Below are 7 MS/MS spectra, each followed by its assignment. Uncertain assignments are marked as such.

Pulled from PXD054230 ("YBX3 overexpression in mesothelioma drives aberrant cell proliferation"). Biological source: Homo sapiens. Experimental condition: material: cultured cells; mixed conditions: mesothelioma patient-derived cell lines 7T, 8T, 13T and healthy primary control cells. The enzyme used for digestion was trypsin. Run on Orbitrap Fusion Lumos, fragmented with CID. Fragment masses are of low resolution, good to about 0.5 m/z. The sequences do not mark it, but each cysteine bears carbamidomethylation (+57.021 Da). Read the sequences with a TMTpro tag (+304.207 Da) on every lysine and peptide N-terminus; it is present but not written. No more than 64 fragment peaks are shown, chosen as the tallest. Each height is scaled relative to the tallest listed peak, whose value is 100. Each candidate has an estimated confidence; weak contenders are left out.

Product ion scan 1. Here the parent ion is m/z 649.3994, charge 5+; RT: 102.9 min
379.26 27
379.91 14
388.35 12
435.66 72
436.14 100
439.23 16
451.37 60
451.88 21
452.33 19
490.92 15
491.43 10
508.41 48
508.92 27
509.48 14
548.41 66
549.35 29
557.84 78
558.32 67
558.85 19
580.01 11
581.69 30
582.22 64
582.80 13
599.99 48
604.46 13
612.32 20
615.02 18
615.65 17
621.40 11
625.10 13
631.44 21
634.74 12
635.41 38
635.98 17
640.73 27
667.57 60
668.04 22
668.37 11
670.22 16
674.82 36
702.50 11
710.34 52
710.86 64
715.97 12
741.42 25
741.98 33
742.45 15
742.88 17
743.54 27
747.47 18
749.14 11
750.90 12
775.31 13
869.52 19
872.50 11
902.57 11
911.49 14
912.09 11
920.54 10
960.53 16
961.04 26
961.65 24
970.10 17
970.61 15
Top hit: LNVAAELVQGTVPLEVPQVKPK as its M+1 isotope
Conf.: fairly high
Modifications: only the fixed ones | Chemical formula: C130[13C]21H256N30[15N]6O40 | Theoretical neutral mass: 3240.9631 Da | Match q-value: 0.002 | Order taken from the database: L1-V3, A4-E6, L7-V8, G10-K20
Ion assignments: 548.41 -> y2, 667.57 -> y13+++, 451.37 -> y1, 710.34 -> y14+++, 549.35 -> y2 13C, 631.44 -> b3, 902.57 -> b6, 702.50 -> b4 or y7++

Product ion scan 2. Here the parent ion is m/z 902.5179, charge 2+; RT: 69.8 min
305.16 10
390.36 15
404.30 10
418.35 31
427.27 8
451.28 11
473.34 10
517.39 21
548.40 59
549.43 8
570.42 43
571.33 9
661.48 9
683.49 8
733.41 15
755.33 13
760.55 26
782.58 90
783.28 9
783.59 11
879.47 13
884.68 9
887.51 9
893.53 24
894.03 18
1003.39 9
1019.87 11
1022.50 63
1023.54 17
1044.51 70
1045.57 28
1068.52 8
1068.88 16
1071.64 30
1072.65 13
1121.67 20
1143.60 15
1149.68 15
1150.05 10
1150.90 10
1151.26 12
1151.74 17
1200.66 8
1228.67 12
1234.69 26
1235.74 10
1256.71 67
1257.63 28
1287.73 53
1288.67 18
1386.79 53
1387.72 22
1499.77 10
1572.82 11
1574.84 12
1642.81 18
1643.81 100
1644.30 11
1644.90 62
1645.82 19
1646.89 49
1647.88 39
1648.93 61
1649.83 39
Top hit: LVSESSDVLPK, carrying a sodium ion in place of a proton (+21.982 Da) at an undetermined site
Conf.: fairly high
Ion assignments: 1044.51 -> b7, 1256.71 -> b9, 548.40 -> y2, 1386.79 -> y10, 1287.73 -> y9, 418.35 -> b1, 1071.64 -> y7, 1045.57 -> b7 13C, 1257.63 -> b9 13C, 760.55 -> y4, 893.53 -> p-H2O++, 1387.72 -> y10 13C, 517.39 -> b2, 1288.67 -> y9 13C, 733.41 -> b4, 390.36 -> a1, 1143.60 -> b8, 1072.65 -> y7 13C, 879.47 -> y5-H2O or a6, 1228.67 -> a9, 451.28 -> y1, 661.48 -> y3, 549.43 -> y2 13C, 1200.66 -> y8

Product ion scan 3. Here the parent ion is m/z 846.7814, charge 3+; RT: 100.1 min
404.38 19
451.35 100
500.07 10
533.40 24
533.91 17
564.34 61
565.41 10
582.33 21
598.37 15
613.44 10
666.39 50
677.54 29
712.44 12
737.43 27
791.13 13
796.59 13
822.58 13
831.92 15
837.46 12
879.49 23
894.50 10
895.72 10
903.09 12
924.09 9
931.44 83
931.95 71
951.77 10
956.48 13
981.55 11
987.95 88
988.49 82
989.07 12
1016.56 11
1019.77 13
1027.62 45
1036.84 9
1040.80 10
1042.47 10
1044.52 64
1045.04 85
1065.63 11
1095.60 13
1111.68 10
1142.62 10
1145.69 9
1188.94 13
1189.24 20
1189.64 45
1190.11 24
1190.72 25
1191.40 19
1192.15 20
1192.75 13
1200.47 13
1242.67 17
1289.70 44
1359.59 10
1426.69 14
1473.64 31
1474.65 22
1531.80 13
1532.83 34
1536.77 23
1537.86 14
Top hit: NYPN(+0.98)TFWMNPQYLIK
Conf.: medium
Competing matches: N(+0.98)YPNTFWMNPQYLIK [very low]
Ion assignments for the first candidate: 451.35 -> y1, 987.95 -> b13++, 931.44 -> b12++, 1044.52 -> b14++, 564.34 -> y2, 1473.64 -> b9, 677.54 -> y3, 737.43 -> b9++, 533.40 -> y6++, 1474.65 -> b9 13C, 582.33 -> b2, 822.58 -> y10++ or y4-H2O, 1065.63 -> y6, 1359.59 -> b8, 565.41 -> y2 13C, 1042.47 -> b6

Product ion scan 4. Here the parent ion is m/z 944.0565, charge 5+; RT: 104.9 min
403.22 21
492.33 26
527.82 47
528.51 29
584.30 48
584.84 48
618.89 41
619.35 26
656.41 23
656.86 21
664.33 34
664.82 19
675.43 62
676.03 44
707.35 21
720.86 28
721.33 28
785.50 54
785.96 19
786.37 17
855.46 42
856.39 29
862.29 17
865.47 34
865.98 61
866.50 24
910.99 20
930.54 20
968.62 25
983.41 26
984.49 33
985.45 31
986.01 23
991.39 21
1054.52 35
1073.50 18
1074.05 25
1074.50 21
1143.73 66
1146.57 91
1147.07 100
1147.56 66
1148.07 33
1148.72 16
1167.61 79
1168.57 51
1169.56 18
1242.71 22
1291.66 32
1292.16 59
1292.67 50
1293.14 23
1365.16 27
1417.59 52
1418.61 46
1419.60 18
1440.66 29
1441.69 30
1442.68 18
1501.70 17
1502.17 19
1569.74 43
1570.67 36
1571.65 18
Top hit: ADDTFEALCIEPFSSPPELPDVMKPQDSGSSANEQAVQ as its M+1 isotope
Conf.: medium
Competing matches: ADDTFEALCIEPFSSPPELPDVMKPQDSGSSAN(+0.98)EQAVQ [very low]
Ion assignments for the first candidate: 1146.57 -> y19++, 1167.61 -> b8, 1417.59 -> y14, 1168.57 -> b8 13C, 1418.61 -> y14 13C, 1569.74 -> b11, 1570.67 -> b11 13C, 1054.52 -> b7, 1441.69 -> b10 13C, 1440.66 -> b10, 1365.16 -> y23++, 492.33 -> b6++, 983.41 -> b6, 707.35 -> b4

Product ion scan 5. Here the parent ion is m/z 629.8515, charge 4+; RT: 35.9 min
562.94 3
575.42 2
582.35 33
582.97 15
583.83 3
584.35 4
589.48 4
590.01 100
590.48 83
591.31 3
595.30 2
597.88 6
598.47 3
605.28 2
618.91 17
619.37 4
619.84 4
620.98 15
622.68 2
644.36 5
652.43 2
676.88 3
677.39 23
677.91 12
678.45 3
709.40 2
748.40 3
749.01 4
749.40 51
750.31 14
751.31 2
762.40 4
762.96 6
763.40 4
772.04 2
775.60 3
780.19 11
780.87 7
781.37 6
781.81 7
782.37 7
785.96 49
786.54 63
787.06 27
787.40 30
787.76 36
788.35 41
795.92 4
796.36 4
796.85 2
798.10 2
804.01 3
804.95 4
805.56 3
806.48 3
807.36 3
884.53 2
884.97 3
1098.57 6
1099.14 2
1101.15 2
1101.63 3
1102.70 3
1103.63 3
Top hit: SNQN(+0.98)GKDSKPSSTPR
Conf.: medium
Competing matches: SN(+0.98)QNGKDSKPSSTPR [very low]
Ion assignments for the first candidate: 590.01 -> y11+++, 749.40 -> b4, 788.35 -> b5-H2O, 582.35 -> y8++, 677.39 -> b7++, 750.31 -> b4 13C, 644.36 -> y6, 806.48 -> b5

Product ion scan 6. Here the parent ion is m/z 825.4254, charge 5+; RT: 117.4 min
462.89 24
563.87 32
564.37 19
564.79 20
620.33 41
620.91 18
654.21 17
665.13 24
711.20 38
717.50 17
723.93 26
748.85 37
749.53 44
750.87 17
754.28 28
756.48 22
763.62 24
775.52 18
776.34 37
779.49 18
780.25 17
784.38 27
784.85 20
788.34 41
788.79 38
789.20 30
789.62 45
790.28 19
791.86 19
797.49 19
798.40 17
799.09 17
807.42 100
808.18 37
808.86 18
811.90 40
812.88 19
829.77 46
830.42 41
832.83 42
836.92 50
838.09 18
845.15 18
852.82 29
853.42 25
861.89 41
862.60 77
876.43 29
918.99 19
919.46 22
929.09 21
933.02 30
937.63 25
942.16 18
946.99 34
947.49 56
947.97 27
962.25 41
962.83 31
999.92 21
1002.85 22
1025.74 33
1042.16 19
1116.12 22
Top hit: FQSSAVMALQEASEAYLVGLFEDTN(+0.98)LCAIHAK
Conf.: very low
Competing matches: FQSSAVMALQEASEAYLVGLFEDTNLCAIHAK as its M+1 isotope [very low]; FQSSAVMALQ(+0.98)EASEAYLVGLFEDTNLCAIHAK [very low]
Ion assignments for the first candidate: 862.60 -> y12++, 962.25 -> y23+++, 754.28 -> b4

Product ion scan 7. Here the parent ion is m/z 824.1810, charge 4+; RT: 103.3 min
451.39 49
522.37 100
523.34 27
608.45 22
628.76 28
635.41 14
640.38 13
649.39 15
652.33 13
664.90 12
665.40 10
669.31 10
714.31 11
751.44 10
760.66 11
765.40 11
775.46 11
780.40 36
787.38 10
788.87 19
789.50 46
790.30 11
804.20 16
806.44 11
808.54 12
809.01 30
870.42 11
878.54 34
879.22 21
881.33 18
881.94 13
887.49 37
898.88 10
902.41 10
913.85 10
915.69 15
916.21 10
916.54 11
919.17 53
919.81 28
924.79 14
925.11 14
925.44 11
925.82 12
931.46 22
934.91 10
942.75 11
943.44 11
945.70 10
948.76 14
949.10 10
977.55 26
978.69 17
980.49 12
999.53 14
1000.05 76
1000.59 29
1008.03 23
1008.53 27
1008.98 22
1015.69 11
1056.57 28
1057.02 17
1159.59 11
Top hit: LMSELVSN(+0.98)GVQIYQFPTDDDTIAK
Conf.: medium
Ion assignments: 522.37 -> y2, 451.39 -> y1, 878.54 -> b5, 1056.57 -> b16++, 523.34 -> y2 13C, 977.55 -> b6, 1008.03 -> b15++, 608.45 -> a3, 788.87 -> b12++, 978.69 -> b6 13C, 635.41 -> y3, 870.42 -> b13++, 765.40 -> b4, 916.21 -> y13++